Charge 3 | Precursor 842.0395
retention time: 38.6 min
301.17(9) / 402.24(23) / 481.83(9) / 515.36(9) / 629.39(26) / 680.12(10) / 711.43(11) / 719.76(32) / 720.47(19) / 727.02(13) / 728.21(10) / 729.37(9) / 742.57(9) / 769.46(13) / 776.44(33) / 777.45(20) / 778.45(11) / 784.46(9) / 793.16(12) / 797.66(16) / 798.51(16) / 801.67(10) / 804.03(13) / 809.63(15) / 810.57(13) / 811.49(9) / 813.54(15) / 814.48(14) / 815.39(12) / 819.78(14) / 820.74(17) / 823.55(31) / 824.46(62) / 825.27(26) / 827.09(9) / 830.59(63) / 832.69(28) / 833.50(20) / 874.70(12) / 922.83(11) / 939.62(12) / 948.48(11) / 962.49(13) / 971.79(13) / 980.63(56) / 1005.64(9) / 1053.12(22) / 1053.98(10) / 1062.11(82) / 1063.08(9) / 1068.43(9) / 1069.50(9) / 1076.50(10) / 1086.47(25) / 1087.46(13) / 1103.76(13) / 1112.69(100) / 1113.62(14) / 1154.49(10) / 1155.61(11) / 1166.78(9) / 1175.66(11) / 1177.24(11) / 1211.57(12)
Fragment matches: y3 +NLR at 402.24; y4 +I at 515.36; y5 +N at 629.39; y6 +M[+15.9949] at 776.44; y7 +W at 962.49; y7++ at 481.83; y8 +N at 1076.50; y11++ +SC[+57.0215]D at 719.76; y12++ +V at 769.46; y16++ at 980.63; y18++ +TY at 1112.69; y19++ +E at 1177.24; b3 +NGE at 301.17; b10 at 1086.47; b16++ at 948.48; b17++ +N at 1005.64; b20++ +INL at 1175.66; b18-H2O++ or y17-H2O++ at 1053.12; y17++ or b18++ at 1062.11; y6 isotope at 777.45; b10 isotope at 1087.46
Candidates:
#1 NGETYN[+0.9840]GHLVSC[+57.0215]DNWM[+15.9949]NINLR	0.98
Modifications: deamidation on N6, carbamidomethylation on C12 and oxidation on M16 | Formula: C105H158N32O37S2 | Precursor error: +2.4 ppm | Precursor neutral mass: 2523.097 Da | Order not shown by the fragments: N1-G2, T4-Y5, N6-L9, S11-D13, N19-L20

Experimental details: Conditions of this sample: run type: standard; material: synthetic tryptic peptide pool. Instrument: Orbitrap Fusion ETD, CID. Fragment tolerance: 0.5 m/z. Material: synthetic peptides.